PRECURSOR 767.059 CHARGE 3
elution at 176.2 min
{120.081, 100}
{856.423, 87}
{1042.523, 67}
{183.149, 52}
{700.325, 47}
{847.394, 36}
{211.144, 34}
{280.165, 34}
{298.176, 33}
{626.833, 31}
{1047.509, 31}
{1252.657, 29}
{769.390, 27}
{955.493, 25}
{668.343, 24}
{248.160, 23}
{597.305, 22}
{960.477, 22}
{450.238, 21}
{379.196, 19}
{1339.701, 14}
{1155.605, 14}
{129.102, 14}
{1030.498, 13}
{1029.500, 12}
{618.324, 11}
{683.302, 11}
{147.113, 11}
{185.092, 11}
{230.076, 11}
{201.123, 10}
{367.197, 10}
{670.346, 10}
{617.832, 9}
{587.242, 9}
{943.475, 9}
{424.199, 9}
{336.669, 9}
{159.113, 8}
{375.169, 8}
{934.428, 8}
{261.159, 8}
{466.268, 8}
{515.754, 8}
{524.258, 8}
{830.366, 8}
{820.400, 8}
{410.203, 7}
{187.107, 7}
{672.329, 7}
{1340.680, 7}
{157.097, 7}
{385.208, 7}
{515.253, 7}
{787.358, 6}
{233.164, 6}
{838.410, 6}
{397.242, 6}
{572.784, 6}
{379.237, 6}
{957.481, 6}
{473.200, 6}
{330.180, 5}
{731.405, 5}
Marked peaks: [(147.113, "y1+"), (248.160, "y2+"), (379.196, "y3+"), (450.238, "y4+"), (597.305, "y5+"), (668.343, "y6+"), (769.390, "y7+"), (856.423, "y8+"), (955.493, "y9+"), (1042.523, "y10+"), (1155.605, "y11+"), (1252.657, "y12+"), (626.833, "y12++"), (1339.701, "y13+"), (670.346, "y13++"), (230.076, "b2+"), (473.200, "b4+"), (587.242, "b5+"), (700.325, "b6+"), (847.394, "b7+"), (424.199, "b7++"), (960.477, "b8+"), (1047.509, "b9+"), (524.258, "b9++"), (572.784, "b10++"), (129.102, "y1-H2O+"), (838.410, "y8-H2O+"), (617.832, "y12-H2O++"), (618.324, "y12-NH3++"), (683.302, "b6-NH3+"), (830.366, "b7-NH3+"), (1029.500, "b9-H2O+"), (515.253, "b9-H2O++"), (330.180, "a3+"), (672.329, "a6+"), (157.097, "internal SP-CO"), (159.113, "internal SV-CO"), (183.149, "internal PL-CO"), (185.092, "internal SP"), (187.107, "internal SV"), (201.123, "internal LS"), (211.144, "internal PL"), (233.164, "internal IF-CO"), (261.159, "internal IF"), (280.165, "internal LSP-H2O"), (298.176, "internal LSP"), (385.208, "internal SPLS"), (397.242, "internal PLSV"), (120.081, "immonium F"), (515.754, "b9-H2O++ M+1"), (1030.498, "b9-H2O+ M+1")]
Peptide: NDKDNIFLSPLSVSTAFAMTK 99%
PTMs: none
Chemical formula: C102H163N25O33S
Matched intensity: 92%
Measured neutral mass: 2298.155 Da

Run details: Sample origin: Macaca mulatta. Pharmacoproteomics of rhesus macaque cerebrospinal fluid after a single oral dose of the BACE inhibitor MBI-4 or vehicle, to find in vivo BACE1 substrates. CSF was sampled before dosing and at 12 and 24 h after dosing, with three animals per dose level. Sample details: material: cerebrospinal fluid. Digestion of the proteins employed trypsin. Run on Q Exactive, fragmented with HCD.